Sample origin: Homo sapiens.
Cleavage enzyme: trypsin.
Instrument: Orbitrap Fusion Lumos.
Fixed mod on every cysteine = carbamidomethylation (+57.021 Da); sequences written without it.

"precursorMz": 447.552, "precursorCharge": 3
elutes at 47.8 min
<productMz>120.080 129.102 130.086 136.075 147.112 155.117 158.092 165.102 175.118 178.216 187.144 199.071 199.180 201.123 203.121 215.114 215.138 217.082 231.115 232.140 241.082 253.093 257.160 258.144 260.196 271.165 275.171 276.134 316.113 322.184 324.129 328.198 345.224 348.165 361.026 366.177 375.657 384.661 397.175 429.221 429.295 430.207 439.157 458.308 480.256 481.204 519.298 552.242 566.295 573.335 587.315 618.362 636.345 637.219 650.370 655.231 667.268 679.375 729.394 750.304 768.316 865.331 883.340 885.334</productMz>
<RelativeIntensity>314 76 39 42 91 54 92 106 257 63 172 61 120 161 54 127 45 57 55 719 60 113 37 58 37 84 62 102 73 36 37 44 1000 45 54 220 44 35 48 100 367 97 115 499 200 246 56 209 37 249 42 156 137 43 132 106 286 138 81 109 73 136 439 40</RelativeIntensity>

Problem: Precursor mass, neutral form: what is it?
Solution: Computed: 1339.634 Da. Method: (m/z − 1.00728) × 3.

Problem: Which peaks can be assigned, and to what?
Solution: y1+ 175.12, y2+ 232.14, y3+ 345.22, y4+ 458.31, y5+ 573.34, b3+ 366.18, b4+ 481.20, b5+ 552.24, b6+ 667.27, b7+ 768.32, b7++ 384.66, b8+ 883.34, y1-NH3+ 158.09, y2-NH3+ 215.11, y3-NH3+ 328.20, b3-H2O+ 348.17, b7-H2O+ 750.30, b7-H2O++ 375.66, b8-H2O+ 865.33, a2+ 201.12, int(N[Deamidated]T-H2O) 199.07, int(N[Deamidated]T) 217.08, int(HD) 253.09, int(HDA) 324.13, int(HDAN[Deamidated]) 439.16

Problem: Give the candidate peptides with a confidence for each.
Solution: DLHDAN[Deamidated]TDLIGR - 99%

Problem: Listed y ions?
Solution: y1, y2, y3, y4 and y5.